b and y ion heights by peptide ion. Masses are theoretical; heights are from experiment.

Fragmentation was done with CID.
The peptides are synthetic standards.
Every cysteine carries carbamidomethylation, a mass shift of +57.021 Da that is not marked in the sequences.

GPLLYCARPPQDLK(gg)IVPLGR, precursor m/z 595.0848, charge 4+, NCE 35
221.642|4.0 [y(4)^2]
268.166|8.0 [b(3)]
271.176|3.0 [y(5)^2]
345.224|2.0 [y(3)]
381.250|9.0 [b(4)]
442.277|72.0 [y(4)]
448.787|7.0 [y(7)^2]
466.245|7.0 [b(8)^2]
505.329|8.0 [y(8)^2]
534.986|2.0 [y(13)^3]
541.346|20.0 [y(5)]
544.313|5.0 [b(5)]
558.665|2.0 [y(14)^3]
563.297|1.0 [b(10)^2]
575.303|11.0 [b(14)^3]
612.009|11.0 [y(15)^3]
612.998|10.0 [b(15)^3]
627.327|3.0 [b(11)^2]
646.021|82.0 [b(16)^3]
654.430|14.0 [y(6)]
666.363|100.0 [y(16)^3]
675.399|1.0 [y(11)^2]
678.372|1.0 [b(17)^3]
684.840|8.0 [b(12)^2]
704.344|65.0 [b(6)]
716.066|1.0 [b(18)^3]
723.925|15.0 [y(12)^2]
741.753|61.0 [y(18)^3]
775.381|1.0 [b(7)]
837.494|2.0 [y(14)^2]
862.451|7.0 [b(14)^2]
896.568|1.0 [y(7)]
917.509|3.0 [y(15)^2]
918.993|4.0 [b(15)^2]
931.482|4.0 [b(8)]
968.527|4.0 [b(16)^2]
999.041|1.0 [y(16)^2]

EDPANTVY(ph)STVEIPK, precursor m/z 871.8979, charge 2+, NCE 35
244.166|4.3 [y(2)]
245.077|4.3 [b(2)]
357.250|17.0 [y(3)]
387.224|4.3 [y(7)^2]
413.167|6.4 [b(4)]
486.292|34.1 [y(4)]
508.739|27.7 [y(8)^2]
527.210|12.8 [b(5)]
558.273|8.5 [y(9)^2]
585.361|61.7 [y(5)]
608.797|8.5 [y(10)^2]
628.257|14.9 [b(6)]
665.818|10.6 [y(11)^2]
686.408|12.8 [y(6)]
701.337|8.5 [y(12)^2]
727.326|31.9 [b(7)]
773.440|40.4 [y(7)]
807.377|27.7 [y(14)^2]
970.355|10.6 [b(8)]
1016.470|100.0 [y(8)]
1115.538|40.4 [y(9)]
1158.435|6.4 [b(10)]
1216.586|55.3 [y(10)]
1257.504|14.9 [b(11)]
1330.629|21.3 [y(11)]
1386.546|12.8 [b(12)]
1401.666|8.5 [y(12)]
1498.719|6.4 [y(13)]
1499.630|29.8 [b(13)]
1596.683|4.3 [b(14)]

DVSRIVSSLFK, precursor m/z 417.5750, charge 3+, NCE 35
215.103|14.0 [b(2)]
286.164|2.0 [b(5)^2]
291.168|2.0 [y(5)^2]
335.698|12.0 [b(6)^2]
340.703|1.0 [y(6)^2]
379.214|2.0 [b(7)^2]
407.265|1.0 [y(3)]
458.236|1.0 [b(4)]
494.297|2.0 [y(4)]
518.811|100.0 [y(9)^2]
571.320|6.0 [b(5)]
581.329|21.0 [y(5)]
670.388|1.0 [b(6)]
680.398|2.0 [y(6)]

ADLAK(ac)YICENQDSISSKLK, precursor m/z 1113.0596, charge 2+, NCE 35
371.193|2.0 [b(4)]
388.292|2.0 [y(3)]
475.324|3.0 [y(4)]
503.282|1.0 [y(9)^2]
541.298|7.0 [b(5)]
560.304|2.0 [y(10)^2]
562.356|15.0 [y(5)]
610.784|2.0 [b(10)^2]
624.825|1.0 [y(11)^2]
675.440|4.0 [y(6)]
704.361|12.0 [b(6)]
732.327|1.0 [b(12)^2]
761.383|3.0 [y(13)^2]
762.472|27.0 [y(7)]
775.843|2.0 [b(13)^2]
817.445|13.0 [b(7)]
842.914|5.0 [y(14)^2]
877.499|14.0 [y(8)]
919.417|10.0 [b(16)^2]
927.967|22.0 [y(15)^2]
963.485|100.0 [y(16)^2]
977.476|6.0 [b(8)]
983.465|5.0 [b(17)^2]
1005.557|8.0 [y(9)]
1020.028|52.0 [y(17)^2]
1040.007|10.0 [b(18)^2]
1077.541|4.0 [y(18)^2]
1119.600|5.0 [y(10)]
1220.562|6.0 [b(10)]
1248.643|17.0 [y(11)]
1348.620|6.0 [b(11)]
1408.674|71.0 [y(12)]
1463.647|11.0 [b(12)]
1521.758|41.0 [y(13)]
1550.679|9.0 [b(13)]
1663.763|5.0 [b(14)]
1684.821|38.0 [y(14)]
1750.795|2.0 [b(15)]
1837.827|2.0 [b(16)]
1854.927|5.0 [y(15)]
1925.964|12.0 [y(16)]
1965.922|2.0 [b(17)]

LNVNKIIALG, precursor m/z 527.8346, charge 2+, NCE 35
189.123|8.0 [y(2)]
228.134|8.0 [b(2)]
260.160|6.0 [y(3)]
327.203|4.0 [b(3)]
373.245|3.0 [y(4)]
398.258|1.0 [b(7)^2]
414.271|1.0 [y(8)^2]
433.777|42.0 [b(8)^2]
441.246|4.0 [b(4)]
486.329|1.0 [y(5)]
490.319|100.0 [b(9)^2]
569.341|3.0 [b(5)]
614.424|2.0 [y(6)]
682.425|6.0 [b(6)]
728.466|8.0 [y(7)]
795.509|18.0 [b(7)]
827.535|11.0 [y(8)]
866.546|51.0 [b(8)]

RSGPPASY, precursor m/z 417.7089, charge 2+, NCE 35
182.081|55.0 [y(1)]
244.140|6.0 [b(2)]
269.113|52.0 [y(2)]
301.162|2.0 [b(3)]
327.172|15.0 [b(7)^2]
398.215|4.0 [b(4)]
437.203|4.0 [y(4)]
534.256|2.0 [y(5)]
566.305|64.0 [b(6)]
591.277|6.0 [y(6)]
653.337|100.0 [b(7)]

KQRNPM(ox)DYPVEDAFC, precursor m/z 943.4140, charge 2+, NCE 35
326.117|9.5 [y(2)]
397.154|3.6 [y(3)]
413.262|3.6 [b(3)]
512.181|8.3 [y(4)]
525.245|2.4 [b(8)^2]
527.305|10.7 [b(4)]
623.306|3.6 [b(10)^2]
624.358|2.4 [b(5)]
641.224|6.0 [y(5)]
687.827|8.3 [b(11)^2]
740.292|4.8 [y(6)]
745.341|51.2 [b(12)^2]
771.393|8.3 [b(6)]
780.859|23.8 [b(13)^2]
815.337|1.2 [y(13)^2]
837.345|51.2 [y(7)]
854.393|73.8 [b(14)^2]
879.367|4.8 [y(14)^2]
886.420|96.4 [b(7)]
1000.408|100.0 [y(8)]
1049.483|52.4 [b(8)]
1146.536|2.4 [b(9)]
1245.604|13.1 [b(10)]
1359.523|9.5 [y(11)]
1374.647|7.1 [b(11)]
1473.566|3.6 [y(12)]
1489.674|7.1 [b(12)]
1560.711|3.6 [b(13)]
1629.667|3.6 [y(13)]

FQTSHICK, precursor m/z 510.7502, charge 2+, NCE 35
147.113|1.0 [y(1)]
276.134|32.0 [b(2)]
307.143|16.0 [y(2)]
373.187|3.0 [y(6)^2]
377.182|6.0 [b(3)]
420.228|12.0 [y(3)]
437.216|10.0 [y(7)^2]
464.214|2.0 [b(4)]
557.286|10.0 [y(4)]
601.273|6.0 [b(5)]
644.318|20.0 [y(5)]
714.357|15.0 [b(6)]
745.366|100.0 [y(6)]
873.425|3.0 [y(7)]
874.388|14.0 [b(7)]

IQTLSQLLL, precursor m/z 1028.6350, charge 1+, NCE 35
456.282|3.0 [b(4)]
486.329|2.0 [y(4)]
543.314|7.0 [b(5)]
573.361|4.0 [y(5)]
671.372|12.0 [b(6)]
686.445|2.0 [y(6)]
784.456|57.0 [b(7)]
787.492|6.0 [y(7)]
897.540|100.0 [b(8)]
915.551|4.0 [y(8)]